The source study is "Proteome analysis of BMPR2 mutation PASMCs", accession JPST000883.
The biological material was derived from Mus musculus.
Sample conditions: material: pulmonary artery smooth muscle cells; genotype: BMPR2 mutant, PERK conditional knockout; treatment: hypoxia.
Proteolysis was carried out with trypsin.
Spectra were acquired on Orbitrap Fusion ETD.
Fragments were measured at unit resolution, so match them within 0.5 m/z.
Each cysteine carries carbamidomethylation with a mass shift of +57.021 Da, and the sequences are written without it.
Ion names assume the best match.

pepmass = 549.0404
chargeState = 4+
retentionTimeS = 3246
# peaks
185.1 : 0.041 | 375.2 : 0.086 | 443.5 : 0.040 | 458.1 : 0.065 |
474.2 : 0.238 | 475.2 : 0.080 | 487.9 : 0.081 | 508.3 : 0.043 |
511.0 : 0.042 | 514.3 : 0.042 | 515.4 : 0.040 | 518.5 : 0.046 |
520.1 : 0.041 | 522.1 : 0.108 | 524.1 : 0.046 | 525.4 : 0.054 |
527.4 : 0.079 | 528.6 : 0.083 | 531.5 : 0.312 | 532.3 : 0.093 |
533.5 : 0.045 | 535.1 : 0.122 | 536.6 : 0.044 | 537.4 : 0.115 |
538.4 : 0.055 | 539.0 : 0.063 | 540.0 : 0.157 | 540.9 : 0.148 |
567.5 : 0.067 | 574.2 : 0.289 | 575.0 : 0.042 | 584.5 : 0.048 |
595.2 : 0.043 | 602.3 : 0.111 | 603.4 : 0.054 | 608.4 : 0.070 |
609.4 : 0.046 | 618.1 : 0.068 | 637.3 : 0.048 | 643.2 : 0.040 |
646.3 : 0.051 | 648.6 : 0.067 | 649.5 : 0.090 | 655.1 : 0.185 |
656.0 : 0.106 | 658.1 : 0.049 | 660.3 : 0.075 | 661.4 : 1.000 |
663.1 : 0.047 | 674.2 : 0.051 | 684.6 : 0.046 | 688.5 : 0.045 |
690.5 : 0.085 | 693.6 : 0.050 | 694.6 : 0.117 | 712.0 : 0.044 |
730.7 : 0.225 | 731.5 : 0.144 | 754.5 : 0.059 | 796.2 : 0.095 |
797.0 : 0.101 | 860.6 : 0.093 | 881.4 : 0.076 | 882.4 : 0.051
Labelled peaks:
mz,ion
375.2,y3
474.2,y4
690.5,y6
458.1,b5
796.2,b15²⁺
860.6,b16²⁺
475.2,y4 M+1
What it could be:
- ITADGNLKVCLFGNSEVSLR (firm)
Modified residues: only the fixed ones
Elemental formula: C94H157N27O31S
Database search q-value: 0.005
Source protein: Molybdenum cofactor biosynthesis protein 1 (Mocs1, Q5RKZ7)
Location: 320-339
Taxon: Mus musculus